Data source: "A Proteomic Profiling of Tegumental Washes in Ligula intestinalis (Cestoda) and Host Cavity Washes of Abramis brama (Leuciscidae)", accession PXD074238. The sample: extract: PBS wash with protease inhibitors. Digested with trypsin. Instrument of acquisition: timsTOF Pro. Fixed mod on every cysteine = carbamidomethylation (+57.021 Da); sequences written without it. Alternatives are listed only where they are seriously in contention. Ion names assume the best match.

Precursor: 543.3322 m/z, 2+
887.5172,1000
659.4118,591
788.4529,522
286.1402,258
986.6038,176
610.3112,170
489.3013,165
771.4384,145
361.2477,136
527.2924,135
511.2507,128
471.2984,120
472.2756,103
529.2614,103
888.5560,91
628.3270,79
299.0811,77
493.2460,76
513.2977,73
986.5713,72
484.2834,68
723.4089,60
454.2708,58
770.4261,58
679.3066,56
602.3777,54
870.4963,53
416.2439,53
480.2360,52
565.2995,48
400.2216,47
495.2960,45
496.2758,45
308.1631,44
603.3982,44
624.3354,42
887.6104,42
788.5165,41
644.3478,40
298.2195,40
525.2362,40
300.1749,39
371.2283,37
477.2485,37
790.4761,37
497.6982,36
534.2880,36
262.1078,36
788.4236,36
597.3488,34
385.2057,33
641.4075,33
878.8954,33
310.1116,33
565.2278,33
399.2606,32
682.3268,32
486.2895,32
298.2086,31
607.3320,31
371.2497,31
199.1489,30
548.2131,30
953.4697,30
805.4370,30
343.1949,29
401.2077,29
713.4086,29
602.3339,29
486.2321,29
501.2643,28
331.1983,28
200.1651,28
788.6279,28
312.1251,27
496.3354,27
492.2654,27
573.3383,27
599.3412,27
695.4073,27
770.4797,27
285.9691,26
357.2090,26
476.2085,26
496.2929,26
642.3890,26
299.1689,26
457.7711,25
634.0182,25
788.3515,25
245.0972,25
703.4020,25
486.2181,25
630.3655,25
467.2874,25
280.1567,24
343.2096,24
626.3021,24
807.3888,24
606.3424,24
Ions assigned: y3 (361.2477); y4 (489.3013); y5 (602.3777); y6 (659.4118); y7 (788.4529); y8 (887.5172); y9 (986.6038); b3 (298.2086); b5 (484.2834); b6 (597.3488); y4-H2O (471.2984); y4-NH3 (472.2756); y6-H2O (641.4075); y6-NH3 (642.3890); y7-H2O (770.4261); y7-NH3 (771.4384); y8-NH3 (870.4963); internal-VEG (286.1402); internal-GIQ (299.1689); internal-IQT (343.1949); internal-VVEG (385.2057); internal-GIQT (400.2216)
Suggested sequence: VVVEGIQTLK
Estimated confidence: secure
Other possibilities: none
Formula: C49H88N12O15
Precursor error: +0.6 ppm
Neutral mass: 1084.650 Da